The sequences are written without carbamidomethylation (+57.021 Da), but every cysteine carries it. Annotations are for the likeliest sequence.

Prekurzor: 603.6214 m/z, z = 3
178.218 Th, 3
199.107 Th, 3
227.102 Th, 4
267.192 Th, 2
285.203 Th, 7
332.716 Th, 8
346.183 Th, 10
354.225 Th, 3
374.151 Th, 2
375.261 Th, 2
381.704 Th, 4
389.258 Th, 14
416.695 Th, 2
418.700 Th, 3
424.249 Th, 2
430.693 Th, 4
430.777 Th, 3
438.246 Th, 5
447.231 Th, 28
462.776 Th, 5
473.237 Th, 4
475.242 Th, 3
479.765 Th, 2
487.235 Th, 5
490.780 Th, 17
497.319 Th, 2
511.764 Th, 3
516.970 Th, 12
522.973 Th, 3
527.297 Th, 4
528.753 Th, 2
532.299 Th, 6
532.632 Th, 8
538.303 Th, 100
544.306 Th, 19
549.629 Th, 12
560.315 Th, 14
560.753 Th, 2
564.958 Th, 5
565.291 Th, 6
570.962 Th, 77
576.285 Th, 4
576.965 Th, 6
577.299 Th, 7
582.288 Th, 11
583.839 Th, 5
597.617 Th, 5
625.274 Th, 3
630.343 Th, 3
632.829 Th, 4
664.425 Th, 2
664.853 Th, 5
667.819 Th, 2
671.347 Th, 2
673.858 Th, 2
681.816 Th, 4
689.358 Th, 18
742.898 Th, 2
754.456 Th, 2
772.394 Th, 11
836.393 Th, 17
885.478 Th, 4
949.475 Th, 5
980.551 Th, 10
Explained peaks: 267.192 is b2-H2O; 285.203 is b2; 346.183 is y4; 354.225 is b3-H3PO4; 374.151 is b5^2; 381.704 is b6-H3PO4^2; 418.700 is y8^2; 430.693 is b6^2; 438.246 is b7-H3PO4^2; 447.231 is y5; 475.242 is y9^2; 487.235 is b7^2; 511.764 is b8-H3PO4^2; 560.315 is y6; 560.753 is b8^2; 570.962 is precursor-H3PO4^3; 576.285 is b9-H3PO4^2; 582.288 is precursor-CH4SO^3; 597.617 is precursor-H2O^3; 625.274 is b9^2; 630.343 is y12-H3PO4^2; 632.829 is b10-H3PO4^2; 671.347 is y7-H2O; 681.816 is b10^2; 689.358 is y7; 772.394 is y8-CH4SO; 836.393 is y8; 885.478 is y9-CH4SO; 949.475 is y9
Best candidate: RKS(ph)S(ph)KLIM(ox)ELTGGGR [firm]
Mods: phosphorylation on S3, phosphorylation on S4 and oxidation on M8; Mass error: +0.4 ppm; Explained intensity: 48%; Protein's organism: Mus musculus; Neutral mass: 1807.842 Da; Residues the ladder does not order: R1-K2, S3-K5, G12-R15

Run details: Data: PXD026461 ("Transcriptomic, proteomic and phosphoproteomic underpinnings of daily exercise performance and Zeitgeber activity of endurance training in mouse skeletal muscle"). The sample under study is from Mus musculus.